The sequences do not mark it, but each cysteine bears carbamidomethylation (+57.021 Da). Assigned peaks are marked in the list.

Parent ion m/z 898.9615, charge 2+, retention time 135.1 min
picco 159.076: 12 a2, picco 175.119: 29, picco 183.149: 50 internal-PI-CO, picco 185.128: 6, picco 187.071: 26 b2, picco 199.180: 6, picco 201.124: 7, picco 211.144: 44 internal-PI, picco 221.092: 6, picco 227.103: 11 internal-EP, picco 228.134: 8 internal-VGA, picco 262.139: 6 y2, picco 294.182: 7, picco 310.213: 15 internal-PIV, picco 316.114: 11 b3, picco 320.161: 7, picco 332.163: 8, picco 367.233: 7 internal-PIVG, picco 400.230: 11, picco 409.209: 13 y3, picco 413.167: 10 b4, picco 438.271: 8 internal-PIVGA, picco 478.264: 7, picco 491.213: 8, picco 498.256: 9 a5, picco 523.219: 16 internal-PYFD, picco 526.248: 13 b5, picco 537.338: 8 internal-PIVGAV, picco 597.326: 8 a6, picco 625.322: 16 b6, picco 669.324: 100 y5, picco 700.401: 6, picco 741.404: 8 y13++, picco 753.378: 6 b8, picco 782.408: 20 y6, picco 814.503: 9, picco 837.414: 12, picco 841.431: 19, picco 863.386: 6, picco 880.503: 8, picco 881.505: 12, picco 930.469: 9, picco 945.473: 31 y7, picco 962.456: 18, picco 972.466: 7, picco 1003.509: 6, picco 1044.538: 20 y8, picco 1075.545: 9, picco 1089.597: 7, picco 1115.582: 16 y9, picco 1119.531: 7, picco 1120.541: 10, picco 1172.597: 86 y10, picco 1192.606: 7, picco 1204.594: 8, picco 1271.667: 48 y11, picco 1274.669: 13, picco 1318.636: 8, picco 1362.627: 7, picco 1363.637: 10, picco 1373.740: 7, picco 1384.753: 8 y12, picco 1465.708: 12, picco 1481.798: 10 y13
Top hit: GEEPIVGAVYLPYFDK - 99%
Modified residues: none
Chemical formula: C86H125N17O25
Calculated monoisotopic mass: 1795.9033 Da
Bonds covered: 12 of 15
From protein: Fructose-1,6-bisphosphatase/inositol-1-monophosphatase (suhB, O67791)
Position in protein: 110-125
Protein's organism: Aquifex aeolicus
Neutral mass: 1795.908 Da
Order not shown by the fragments: G1-E2, P12-Y13, D15-K16

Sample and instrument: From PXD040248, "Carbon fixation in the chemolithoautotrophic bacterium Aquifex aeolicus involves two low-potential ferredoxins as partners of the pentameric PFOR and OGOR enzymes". The material is from Aquifex aeolicus. Experimental condition: strain: VF5; material: cells; medium: SME mineral medium with H2/CO2 and thiosulfate; time: late exponential phase; extract: soluble fraction. Digestion enzyme: trypsin. Spectra from Q Exactive, fragmentation method HCD.